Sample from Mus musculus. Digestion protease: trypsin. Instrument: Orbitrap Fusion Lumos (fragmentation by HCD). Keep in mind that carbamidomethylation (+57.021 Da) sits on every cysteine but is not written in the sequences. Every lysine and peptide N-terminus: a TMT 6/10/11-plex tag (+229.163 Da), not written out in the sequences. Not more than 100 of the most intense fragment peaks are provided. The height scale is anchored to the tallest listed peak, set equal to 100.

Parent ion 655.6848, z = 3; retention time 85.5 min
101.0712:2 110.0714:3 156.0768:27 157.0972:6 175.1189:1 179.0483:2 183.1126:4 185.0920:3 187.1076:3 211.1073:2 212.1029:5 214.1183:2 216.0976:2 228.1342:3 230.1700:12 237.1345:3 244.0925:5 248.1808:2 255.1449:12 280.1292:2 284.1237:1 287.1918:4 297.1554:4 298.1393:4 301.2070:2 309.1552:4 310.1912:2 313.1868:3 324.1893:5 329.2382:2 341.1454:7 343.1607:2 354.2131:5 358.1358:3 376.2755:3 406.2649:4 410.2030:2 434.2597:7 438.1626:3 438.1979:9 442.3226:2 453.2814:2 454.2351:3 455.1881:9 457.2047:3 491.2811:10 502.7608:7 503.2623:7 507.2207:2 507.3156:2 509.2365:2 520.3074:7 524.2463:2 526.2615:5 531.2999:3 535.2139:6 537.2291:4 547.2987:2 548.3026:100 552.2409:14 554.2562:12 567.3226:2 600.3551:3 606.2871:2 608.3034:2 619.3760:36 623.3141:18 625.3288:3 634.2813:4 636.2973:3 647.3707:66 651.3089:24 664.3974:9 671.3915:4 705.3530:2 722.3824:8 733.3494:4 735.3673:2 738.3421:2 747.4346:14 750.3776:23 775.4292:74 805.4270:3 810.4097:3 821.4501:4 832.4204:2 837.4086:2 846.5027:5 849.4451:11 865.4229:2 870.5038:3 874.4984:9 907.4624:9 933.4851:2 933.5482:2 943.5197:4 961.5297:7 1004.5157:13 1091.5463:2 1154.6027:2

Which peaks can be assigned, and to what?
| m/z | ion |
|---|---|
| 101.0712 | immonium Q |
| 110.0714 | immonium H |
| 156.0768 | y1 |
| 157.0972 | int GV |
| 185.0920 | int SP |
| 187.1076 | int VS |
| 212.1029 | int PN |
| 214.1183 | int NV |
| 216.0976 | int NE-CO |
| 228.1342 | int VQ |
| 230.1700 | intact tag |
| 237.1345 | y2-H2O |
| 244.0925 | int NE |
| 255.1449 | y2 |
| 287.1918 | b1 |
| 309.1552 | int PPN |
| 313.1868 | int NVV |
| 341.1454 | int PNE |
| 343.1607 | int ENV |
| 354.2131 | y3 |
| 358.1358 | int NEN |
| 406.2649 | a2 |
| 434.2597 | b2 |
| 438.1979 | int PPNE |
| 453.2814 | y4 |
| 454.2351 | y8++ |
| 455.1881 | int PNEN |
| 457.2047 | int NENV |
| 491.2811 | b3 |
| 502.7608 | y9++ |
| 503.2623 | y9++ iso1 |
| 520.3074 | a4 |
| 548.3026 | b4 |
| 552.2409 | int PPNEN |
| 554.2562 | int PNENV |
| 567.3226 | y5 |
| 619.3760 | a5 |
| 647.3707 | b5 |
| 651.3089 | int PPNENV |
| 747.4346 | a6 |
| 775.4292 | b6 |
| 810.4097 | y7 |
| 846.5027 | a7 |
| 874.4984 | b7 |
| 907.4624 | y8 |
| 943.5197 | b8-H2O |
| 961.5297 | b8 |
| 1004.5157 | y9 |
| 1091.5463 | y10 |

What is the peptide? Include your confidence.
{"GFGGVQVSPPNENVVVH": 0.99}

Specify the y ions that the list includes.
y1, y2, y3, y4, y5, y7, y8, y9 and y10.